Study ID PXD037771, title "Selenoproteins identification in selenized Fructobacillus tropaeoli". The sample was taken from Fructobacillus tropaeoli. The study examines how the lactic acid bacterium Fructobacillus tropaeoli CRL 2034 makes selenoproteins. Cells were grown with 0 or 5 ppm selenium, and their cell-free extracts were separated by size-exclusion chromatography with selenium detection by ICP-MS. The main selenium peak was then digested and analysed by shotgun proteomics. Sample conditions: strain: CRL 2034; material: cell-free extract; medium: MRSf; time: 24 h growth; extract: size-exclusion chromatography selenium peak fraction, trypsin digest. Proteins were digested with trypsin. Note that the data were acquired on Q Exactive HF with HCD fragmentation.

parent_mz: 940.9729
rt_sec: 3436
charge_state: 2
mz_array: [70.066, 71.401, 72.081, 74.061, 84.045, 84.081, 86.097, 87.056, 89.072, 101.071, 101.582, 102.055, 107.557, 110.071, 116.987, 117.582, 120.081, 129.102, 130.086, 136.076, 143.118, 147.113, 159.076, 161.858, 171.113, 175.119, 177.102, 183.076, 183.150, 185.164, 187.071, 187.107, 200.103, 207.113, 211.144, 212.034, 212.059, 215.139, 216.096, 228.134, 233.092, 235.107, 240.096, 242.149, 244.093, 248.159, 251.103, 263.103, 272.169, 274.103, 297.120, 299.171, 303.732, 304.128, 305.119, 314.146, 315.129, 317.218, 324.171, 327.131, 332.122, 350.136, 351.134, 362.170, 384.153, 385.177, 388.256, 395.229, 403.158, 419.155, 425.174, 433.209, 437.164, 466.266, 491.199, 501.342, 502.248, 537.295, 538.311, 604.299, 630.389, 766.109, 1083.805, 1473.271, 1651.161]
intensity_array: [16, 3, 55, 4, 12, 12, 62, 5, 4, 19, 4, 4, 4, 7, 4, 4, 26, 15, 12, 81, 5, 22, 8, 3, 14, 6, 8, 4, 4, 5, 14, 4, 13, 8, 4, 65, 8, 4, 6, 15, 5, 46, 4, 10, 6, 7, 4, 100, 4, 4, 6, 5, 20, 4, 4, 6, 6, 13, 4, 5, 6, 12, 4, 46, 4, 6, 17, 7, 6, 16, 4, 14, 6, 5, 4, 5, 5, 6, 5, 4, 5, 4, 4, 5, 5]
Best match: DFVAQGQQVDYELAGLK (high, 99%)
Modifications: none; Formula: C84H129N21O28; Calculated mass: 1879.9316 Da; Share of listed intensity explained: 61%; Cleavages seen: 8 of 16; Taxon: Fructobacillus tropaeoli
Peak labels: 72.081 Imm-V, 84.045 Imm-E-H2O, 84.081 Imm-K-NH3, 86.097 Imm-L/I, 101.071 Imm-Q, 102.055 Imm-E, 120.081 Imm-F, 129.102 y1-H2O, 130.086 y1-NH3, 136.076 Imm-Y, 143.118 int(VA-CO), 147.113 y1, 171.113 int(VA), 200.103 int(AQ), 228.134 int(QV), 235.107 a2, 242.149 int(LAG), 263.103 b2, 299.171 int(VAQ), 314.146 int(QGQ), 317.218 y3, 362.170 b3, 388.256 y4, 433.209 b4, 501.342 y5, 630.389 y6
Probably co-isolated: DAYSFSADQAGLDAAFTK, 2+, precursor 939.43. Ions: 187.071 b2, 248.159 y2, 350.136 b3, 395.229 y3, 437.164 b4, 466.266 y4